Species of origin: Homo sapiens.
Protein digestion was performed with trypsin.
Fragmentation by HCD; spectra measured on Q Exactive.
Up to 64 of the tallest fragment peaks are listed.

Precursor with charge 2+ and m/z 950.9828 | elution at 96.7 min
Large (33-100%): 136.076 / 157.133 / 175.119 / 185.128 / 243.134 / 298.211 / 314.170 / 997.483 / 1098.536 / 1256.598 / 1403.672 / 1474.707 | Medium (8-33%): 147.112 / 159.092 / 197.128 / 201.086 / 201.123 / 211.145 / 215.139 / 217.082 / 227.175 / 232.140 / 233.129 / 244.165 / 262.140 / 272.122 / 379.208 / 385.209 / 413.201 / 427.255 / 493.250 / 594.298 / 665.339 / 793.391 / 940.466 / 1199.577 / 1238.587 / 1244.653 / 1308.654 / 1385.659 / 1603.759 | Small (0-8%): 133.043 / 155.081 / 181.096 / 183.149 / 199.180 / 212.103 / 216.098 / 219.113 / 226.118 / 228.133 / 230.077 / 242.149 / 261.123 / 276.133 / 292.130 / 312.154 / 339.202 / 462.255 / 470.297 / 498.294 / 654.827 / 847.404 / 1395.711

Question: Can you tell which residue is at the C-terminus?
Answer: Arginine [R].

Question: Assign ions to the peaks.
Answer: a2 (157.133), y1 (175.119), b2 (185.128), int(LL-CO) (199.180), int(EA) (201.086), int(LE-CO) (215.139), int(TN) (216.098), int(AF) (219.113), int(LL) (227.175), y2 (232.140), int(LE) (243.134), int(FQ) (276.133), b3 (298.211), int(LEA) (314.170), y3 (379.208), b4 (427.255), a5 (470.297), y4 (493.250), b5 (498.294), y5 (594.298), y6 (665.339), y7 (793.391), y8 (940.466), y9 (997.483), y10 (1098.536), y11 (1199.577), y12-H2O (1238.587), y12 (1256.598), y13-H2O (1385.659), y13 (1403.672), y14 (1474.707), y15 (1603.759)

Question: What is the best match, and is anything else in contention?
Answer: ALLEAFGTTGFQATNFGR
Estimated confidence: 99%

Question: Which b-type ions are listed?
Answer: b2, b3, b4 and b5.

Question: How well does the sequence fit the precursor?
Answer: We calculate m/z 950.9812, so the error is +1.6 ppm.

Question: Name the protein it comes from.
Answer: Deoxyhypusine synthase (DHPS, P49366), residues 44 to 61.